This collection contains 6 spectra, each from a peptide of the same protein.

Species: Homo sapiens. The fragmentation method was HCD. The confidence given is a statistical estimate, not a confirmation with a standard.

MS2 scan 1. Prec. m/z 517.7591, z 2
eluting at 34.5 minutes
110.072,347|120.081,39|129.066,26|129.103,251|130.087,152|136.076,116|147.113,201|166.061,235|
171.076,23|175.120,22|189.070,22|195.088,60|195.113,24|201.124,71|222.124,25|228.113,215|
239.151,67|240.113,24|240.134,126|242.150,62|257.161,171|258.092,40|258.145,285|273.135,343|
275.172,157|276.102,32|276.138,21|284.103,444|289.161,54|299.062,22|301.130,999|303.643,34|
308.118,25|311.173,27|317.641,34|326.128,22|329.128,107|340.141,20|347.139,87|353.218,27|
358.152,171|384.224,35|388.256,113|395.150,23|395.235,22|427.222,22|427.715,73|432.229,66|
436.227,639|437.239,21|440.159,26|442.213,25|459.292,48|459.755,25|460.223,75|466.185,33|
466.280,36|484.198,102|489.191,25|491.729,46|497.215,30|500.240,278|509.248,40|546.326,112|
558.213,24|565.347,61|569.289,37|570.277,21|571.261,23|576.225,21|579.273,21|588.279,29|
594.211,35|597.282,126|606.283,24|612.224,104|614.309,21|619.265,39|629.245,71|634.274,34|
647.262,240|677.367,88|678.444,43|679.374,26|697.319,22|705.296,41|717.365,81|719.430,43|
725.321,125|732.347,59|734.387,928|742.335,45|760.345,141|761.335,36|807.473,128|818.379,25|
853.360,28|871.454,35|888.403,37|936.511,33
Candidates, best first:
* YHGMSALQK | 0.99
Annotation: 147.113 is y1, 275.172 is y2, 388.256 is y3, 459.292 is y4, 546.326 is y5, 677.367 is y6, 734.387 is y7, 871.454 is y8, 436.227 is y8^2, 301.130 is b2, 358.152 is b3, 489.191 is b4, 576.225 is b5, 647.262 is b6, 760.345 is b7, 888.403 is b8, 129.103 is y1-H2O, 130.087 is y1-NH3, 257.161 is y2-H2O, 258.145 is y2-NH3, 717.365 is y7-NH3, 427.222 is y8-H2O^2, 427.715 is y8-NH3^2, 340.141 is b3-H2O, 558.213 is b5-H2O, 629.245 is b6-H2O, 742.335 is b7-H2O, 273.135 is a2, 619.265 is a6, 732.347 is a7, 509.248 is p-NH3^2, 189.070 is int GM, 195.088 is int HG, 242.150 is int LQ, 258.092 is int GMS-H2O, 276.102 is int GMS, 326.128 is int HGM, 347.139 is int GMSA, 110.072 is imm(H), 136.076 is imm(Y)
Likely co-fragmented peptide: VEEIVYRK/2 at m/z 518.30, with 466.280 is y3, 565.347 is y4, 807.473 is y6, 936.511 is y7

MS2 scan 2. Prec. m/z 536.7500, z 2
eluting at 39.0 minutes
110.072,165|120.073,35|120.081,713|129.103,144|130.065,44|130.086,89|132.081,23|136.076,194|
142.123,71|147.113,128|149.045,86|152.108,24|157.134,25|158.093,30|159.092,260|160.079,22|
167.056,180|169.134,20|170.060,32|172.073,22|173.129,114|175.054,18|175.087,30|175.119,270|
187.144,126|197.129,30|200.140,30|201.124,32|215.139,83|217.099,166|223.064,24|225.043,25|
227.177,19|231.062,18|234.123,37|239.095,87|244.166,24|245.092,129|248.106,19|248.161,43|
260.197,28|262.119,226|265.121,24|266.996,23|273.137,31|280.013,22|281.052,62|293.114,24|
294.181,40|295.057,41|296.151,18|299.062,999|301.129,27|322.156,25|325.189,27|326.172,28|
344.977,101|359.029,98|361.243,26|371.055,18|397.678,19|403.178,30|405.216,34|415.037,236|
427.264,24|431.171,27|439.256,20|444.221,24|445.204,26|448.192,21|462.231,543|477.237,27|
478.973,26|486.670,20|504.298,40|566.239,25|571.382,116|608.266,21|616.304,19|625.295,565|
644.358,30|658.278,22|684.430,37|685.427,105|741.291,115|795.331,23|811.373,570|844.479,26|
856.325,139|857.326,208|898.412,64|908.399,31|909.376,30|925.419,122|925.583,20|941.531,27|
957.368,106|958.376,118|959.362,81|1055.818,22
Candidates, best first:
* FNWYGTER | 0.90
Annotation: 175.119 is y1, 462.231 is y4, 625.295 is y5, 811.373 is y6, 925.419 is y7, 262.119 is b2, 158.093 is y1-NH3, 444.221 is y4-H2O, 445.204 is y4-NH3, 608.266 is y5-NH3, 397.678 is y6-NH3^2, 908.399 is y7-NH3, 245.092 is b2-NH3, 431.171 is b3-NH3, 234.123 is a2, 273.137 is int NW-CO, 301.129 is int NW, 120.081 is imm(F), 136.076 is imm(Y), 159.092 is imm(W)

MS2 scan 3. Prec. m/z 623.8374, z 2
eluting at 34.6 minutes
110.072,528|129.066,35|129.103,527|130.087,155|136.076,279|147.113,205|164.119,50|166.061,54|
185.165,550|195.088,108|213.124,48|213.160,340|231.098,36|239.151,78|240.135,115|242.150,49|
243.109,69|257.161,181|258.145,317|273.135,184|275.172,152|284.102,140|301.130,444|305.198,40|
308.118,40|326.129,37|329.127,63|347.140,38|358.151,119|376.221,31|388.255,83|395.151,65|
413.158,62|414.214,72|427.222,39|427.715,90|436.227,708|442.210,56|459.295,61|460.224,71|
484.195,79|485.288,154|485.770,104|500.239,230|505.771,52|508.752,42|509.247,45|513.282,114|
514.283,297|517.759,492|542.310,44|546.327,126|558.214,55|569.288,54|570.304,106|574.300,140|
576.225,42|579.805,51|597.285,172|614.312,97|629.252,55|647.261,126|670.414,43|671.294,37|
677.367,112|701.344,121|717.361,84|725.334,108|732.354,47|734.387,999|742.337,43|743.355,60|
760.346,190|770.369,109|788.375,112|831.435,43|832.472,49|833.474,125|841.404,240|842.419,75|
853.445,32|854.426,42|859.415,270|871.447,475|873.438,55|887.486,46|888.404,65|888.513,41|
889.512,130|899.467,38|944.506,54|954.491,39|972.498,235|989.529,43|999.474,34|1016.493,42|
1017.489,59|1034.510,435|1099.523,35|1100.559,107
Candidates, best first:
* VIYHGMSALQK | 0.99
Annotation: 147.113 is y1, 275.172 is y2, 388.255 is y3, 459.295 is y4, 546.327 is y5, 677.367 is y6, 734.387 is y7, 871.447 is y8, 436.227 is y8^2, 1034.510 is y9, 517.759 is y9^2, 574.300 is y10^2, 213.160 is b2, 376.221 is b3, 513.282 is b4, 570.304 is b5, 701.344 is b6, 788.375 is b7, 859.415 is b8, 972.498 is b9, 1100.559 is b10, 129.103 is y1-H2O, 130.087 is y1-NH3, 257.161 is y2-H2O, 258.145 is y2-NH3, 717.361 is y7-NH3, 854.426 is y8-NH3, 427.222 is y8-H2O^2, 427.715 is y8-NH3^2, 1016.493 is y9-H2O, 1017.489 is y9-NH3, 508.752 is y9-H2O^2, 509.247 is y9-NH3^2, 770.369 is b7-H2O, 841.404 is b8-H2O, 954.491 is b9-H2O, 185.165 is a2, 485.288 is a4, 542.310 is a5, 944.506 is a9, 195.088 is int HG, 242.150 is int LQ, 273.135 is int YH-CO, 301.130 is int YH, 326.129 is int HGM, 347.140 is int GMSA, 358.151 is int YHG, 413.158 is int HGMS, 414.214 is int IYH, 110.072 is imm(H), 136.076 is imm(Y)

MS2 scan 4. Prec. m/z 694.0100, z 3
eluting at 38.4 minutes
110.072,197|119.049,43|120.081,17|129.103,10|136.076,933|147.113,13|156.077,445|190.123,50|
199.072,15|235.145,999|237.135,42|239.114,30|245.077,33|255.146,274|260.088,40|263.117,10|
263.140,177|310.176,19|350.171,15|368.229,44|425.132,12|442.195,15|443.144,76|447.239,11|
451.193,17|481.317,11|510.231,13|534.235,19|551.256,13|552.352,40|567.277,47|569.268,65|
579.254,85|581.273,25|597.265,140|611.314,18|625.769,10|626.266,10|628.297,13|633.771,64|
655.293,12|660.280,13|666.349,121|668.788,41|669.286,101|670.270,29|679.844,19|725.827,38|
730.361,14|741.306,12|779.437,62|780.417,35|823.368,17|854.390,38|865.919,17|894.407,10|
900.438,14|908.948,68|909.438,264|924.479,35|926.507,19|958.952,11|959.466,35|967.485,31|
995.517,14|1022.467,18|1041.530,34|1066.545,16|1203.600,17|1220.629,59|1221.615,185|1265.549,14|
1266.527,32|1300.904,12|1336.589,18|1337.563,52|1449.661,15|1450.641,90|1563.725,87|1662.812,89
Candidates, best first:
* YVSGDVTHPQ(deam)AGAEDALIVH | 0.90
Annotation: 156.077 is y1, 255.146 is y2, 368.229 is y3, 481.317 is y4, 552.352 is y5, 924.479 is y9, 995.517 is y10, 1221.615 is y12, 611.314 is y12^2, 679.844 is y13^2, 730.361 is y14^2, 865.919 is y17^2, 909.438 is y18^2, 263.140 is b2, 350.171 is b3, 237.135 is y2-H2O, 1203.600 is y12-H2O, 900.438 is y18-H2O^2, 235.145 is a2, 239.114 is int TH, 245.077 is int ED, 260.088 is int SGD, 110.072 is imm(H), 136.076 is imm(Y)

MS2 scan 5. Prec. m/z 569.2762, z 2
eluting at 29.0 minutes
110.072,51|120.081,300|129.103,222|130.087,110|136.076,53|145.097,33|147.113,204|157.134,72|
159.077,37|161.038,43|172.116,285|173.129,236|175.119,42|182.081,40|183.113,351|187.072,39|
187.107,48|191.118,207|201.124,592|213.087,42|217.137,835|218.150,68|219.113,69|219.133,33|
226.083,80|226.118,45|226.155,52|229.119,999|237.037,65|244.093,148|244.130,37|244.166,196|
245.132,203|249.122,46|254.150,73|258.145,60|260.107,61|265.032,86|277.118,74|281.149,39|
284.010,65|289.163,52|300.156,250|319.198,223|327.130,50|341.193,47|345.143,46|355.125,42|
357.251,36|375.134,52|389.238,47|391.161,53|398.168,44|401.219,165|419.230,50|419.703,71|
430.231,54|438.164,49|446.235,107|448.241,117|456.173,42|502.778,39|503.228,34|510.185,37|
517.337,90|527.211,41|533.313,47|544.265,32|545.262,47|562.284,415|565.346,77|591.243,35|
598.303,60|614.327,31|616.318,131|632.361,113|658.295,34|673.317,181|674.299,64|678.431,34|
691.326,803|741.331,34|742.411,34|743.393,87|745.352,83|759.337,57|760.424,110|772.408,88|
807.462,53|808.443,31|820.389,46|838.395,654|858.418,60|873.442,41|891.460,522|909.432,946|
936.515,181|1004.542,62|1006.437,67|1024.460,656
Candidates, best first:
* LDAFENETAK | 0.99
Annotation: 147.113 is y1, 218.150 is y2, 319.198 is y3, 448.241 is y4, 562.284 is y5, 691.326 is y6, 838.395 is y7, 419.703 is y7^2, 909.432 is y8, 1024.460 is y9, 229.119 is b2, 300.156 is b3, 129.103 is y1-H2O, 130.087 is y1-NH3, 430.231 is y4-H2O, 545.262 is y5-NH3, 673.317 is y6-H2O, 674.299 is y6-NH3, 820.389 is y7-H2O, 201.124 is a2, 159.077 is int DA-CO, 187.072 is int DA, 191.118 is int AF-CO, 219.113 is int AF, 226.083 is int EN-H2O, 244.093 is int EN, 249.122 is int FE-CO, 277.118 is int FE, 327.130 is int NET-H2O, 345.143 is int NET, 391.161 is int FEN, 120.081 is imm(F)

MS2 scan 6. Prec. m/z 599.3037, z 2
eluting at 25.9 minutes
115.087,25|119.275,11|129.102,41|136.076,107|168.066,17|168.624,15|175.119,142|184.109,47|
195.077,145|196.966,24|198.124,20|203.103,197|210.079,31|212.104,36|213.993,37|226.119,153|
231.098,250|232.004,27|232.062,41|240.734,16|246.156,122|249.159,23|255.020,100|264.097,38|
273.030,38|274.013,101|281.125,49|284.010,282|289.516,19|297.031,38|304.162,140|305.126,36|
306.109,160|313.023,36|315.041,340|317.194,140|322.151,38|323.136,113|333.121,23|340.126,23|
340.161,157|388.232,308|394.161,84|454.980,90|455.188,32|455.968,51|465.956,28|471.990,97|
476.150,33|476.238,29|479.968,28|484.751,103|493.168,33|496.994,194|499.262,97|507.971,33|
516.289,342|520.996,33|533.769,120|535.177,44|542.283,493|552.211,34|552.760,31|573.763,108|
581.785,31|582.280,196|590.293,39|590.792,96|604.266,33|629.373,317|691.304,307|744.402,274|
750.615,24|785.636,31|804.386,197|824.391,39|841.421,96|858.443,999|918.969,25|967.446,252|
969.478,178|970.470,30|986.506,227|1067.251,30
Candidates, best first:
* NPQNDLQAAAR | 0.99
Annotation: 175.119 is y1, 246.156 is y2, 317.194 is y3, 388.232 is y4, 516.289 is y5, 629.373 is y6, 744.402 is y7, 858.443 is y8, 986.506 is y9, 542.283 is y10^2, 212.104 is b2, 340.161 is b3, 499.262 is y5-NH3, 841.421 is y8-NH3, 969.478 is y9-NH3, 484.751 is y9-H2O^2, 533.769 is y10-NH3^2, 195.077 is b2-NH3, 322.151 is b3-H2O, 323.136 is b3-NH3, 552.211 is b5-NH3, 184.109 is a2, 590.293 is p-H2O^2, 590.792 is p-NH3^2, 198.124 is int PQ-CO, 226.119 is int PQ, 455.188 is int PQND

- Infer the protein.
  Chromodomain-helicase-DNA-binding protein 1-like (CHD1L, Q86WJ1).

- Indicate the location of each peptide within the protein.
  VIYHGMSALQK (277-287), YHGMSALQK (279-287), LDAFENETAK (298-307), NPQNDLQAAAR (444-454), YVSGDVTHPQAGAEDALIVH (719-738), FNWYGTER (850-857).

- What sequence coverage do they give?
  The peptides include 60 of the 897 residues of the protein (7%).